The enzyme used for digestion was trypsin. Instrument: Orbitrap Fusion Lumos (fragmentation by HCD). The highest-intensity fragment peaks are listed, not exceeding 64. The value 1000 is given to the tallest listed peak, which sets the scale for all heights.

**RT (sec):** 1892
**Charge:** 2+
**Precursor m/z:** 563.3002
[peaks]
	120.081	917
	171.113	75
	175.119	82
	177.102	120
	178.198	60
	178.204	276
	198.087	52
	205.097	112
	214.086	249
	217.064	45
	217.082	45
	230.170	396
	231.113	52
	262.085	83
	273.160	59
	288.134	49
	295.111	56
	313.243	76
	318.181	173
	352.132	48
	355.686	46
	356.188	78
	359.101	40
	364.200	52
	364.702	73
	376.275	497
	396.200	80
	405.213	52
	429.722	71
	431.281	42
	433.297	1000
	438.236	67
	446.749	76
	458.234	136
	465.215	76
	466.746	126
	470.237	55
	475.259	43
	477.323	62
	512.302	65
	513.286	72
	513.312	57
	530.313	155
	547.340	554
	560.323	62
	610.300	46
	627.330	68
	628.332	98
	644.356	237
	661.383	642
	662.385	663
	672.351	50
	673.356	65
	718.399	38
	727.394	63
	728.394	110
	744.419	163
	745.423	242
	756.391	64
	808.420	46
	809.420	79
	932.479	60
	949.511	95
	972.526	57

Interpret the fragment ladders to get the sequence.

Precursor m/z 563.3002, charge 2+, neutral mass 1124.586 Da.

y series from the C-terminal end, starting value H2O + H+ (19.018):
y1 376.275: +357.257 = K(+229.16)
y2 433.297: +57.022 = G
y3 547.340: +114.043 = N
y4 661.383: +114.043 = N
y5 808.420: +147.037 = M(+15.99)
Gap from the last y ion to MH+: 317.17 = an unread stretch

In the b series, reading runs from the N-terminus and begins at a proton (1.007):
b2 171.113: +170.106 = a gap that may be A + V, or G + L/I (this step gives no order)
b3 318.181: +147.068 = F
b4 465.215: +147.034 = M(+15.99)

These steps get as far as [gap 170.106]FM[+15.9949]NNGK[+229.1629], leaving the gaps open.

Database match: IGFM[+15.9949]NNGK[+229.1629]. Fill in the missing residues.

- IG: calculated 170.106, observed 170.106
The whole peptide comes to 1124.585 Da, against 1124.586 measured.

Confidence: 99%
Peak labels: 120.08 = imm(F); 171.11 = b2; 177.10 = GF-CO internal; 205.10 = GF internal; 230.17 = intact tag; 262.09 = M[+15.9949]N internal; 295.11 = FM[+15.9949] internal; 318.18 = b3; 352.13 = GFM[+15.9949] internal; 376.28 = y1; 396.20 = y5-NH3²⁺; 433.30 = y2; 465.22 = b4; 530.31 = y3-NH3; 547.34 = y3; 644.36 = y4-NH3; 661.38 = y4; 744.42 = y5-CH4SO; 808.42 = y5